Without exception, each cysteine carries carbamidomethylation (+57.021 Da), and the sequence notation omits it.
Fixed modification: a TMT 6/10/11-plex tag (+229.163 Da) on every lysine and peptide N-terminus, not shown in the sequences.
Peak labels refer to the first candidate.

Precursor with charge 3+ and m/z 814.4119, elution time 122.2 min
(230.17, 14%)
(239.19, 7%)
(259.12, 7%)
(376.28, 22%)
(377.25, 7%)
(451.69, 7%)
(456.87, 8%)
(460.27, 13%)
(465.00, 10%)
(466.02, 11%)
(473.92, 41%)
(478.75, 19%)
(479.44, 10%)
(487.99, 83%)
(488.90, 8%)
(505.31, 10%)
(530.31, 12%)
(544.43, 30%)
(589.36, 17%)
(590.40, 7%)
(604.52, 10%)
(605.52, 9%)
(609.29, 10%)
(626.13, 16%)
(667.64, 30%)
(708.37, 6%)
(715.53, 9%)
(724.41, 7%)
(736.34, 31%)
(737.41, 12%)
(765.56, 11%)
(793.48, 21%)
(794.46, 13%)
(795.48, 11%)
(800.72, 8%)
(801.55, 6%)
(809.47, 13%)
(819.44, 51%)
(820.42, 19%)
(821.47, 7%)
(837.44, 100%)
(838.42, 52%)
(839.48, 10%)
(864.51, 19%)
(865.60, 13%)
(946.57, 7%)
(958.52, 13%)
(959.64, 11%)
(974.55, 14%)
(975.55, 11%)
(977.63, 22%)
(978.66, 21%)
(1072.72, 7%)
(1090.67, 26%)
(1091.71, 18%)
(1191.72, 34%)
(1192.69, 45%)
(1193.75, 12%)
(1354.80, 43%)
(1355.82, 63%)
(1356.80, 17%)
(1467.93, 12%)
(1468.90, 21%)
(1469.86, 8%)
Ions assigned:
460.27,b2
487.99,b6^2+
544.43,b7^2+
589.36,b3
590.40,b3 isotope
609.29,y5
626.13,b8^2+
667.64,b9-H2O^2+
708.37,a4
736.34,b4
737.41,b4 isotope
765.56,y6
809.47,a5
819.44,b5-H2O
820.42,b5-H2O isotope
837.44,b5
838.42,b5 isotope
864.51,y7
865.60,y7 isotope
946.57,a6
974.55,b6
975.55,b6 isotope
977.63,y8
1072.72,y9-H2O
1090.67,y9
1091.71,y9 isotope
1191.72,y10
1354.80,y11
1467.93,y12
Leading candidate: DDEFTHLYTLIVRPDNTY
Assignment confidence: 99%
Modifications: only the fixed ones
Chemical formula: C108[13C]4H166N25[15N]O35
Error: +1.0 ppm
Explained intensity: 59%
Backbone bonds with an ion: 12 of 17
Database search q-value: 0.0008
Protein: Calreticulin (CALR, P27797)
Organism: Homo sapiens
Specificity: one end was not made by the enzyme
Residues whose order the peaks leave open: D1-D2, P14-Y18

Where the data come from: Taxonomy: Homo sapiens. The protein sample was treated with trypsin for digestion. The instrument was Orbitrap Fusion, and the fragmentation method was HCD. Low-resolution MS/MS; allow 0.5 m/z on fragment masses.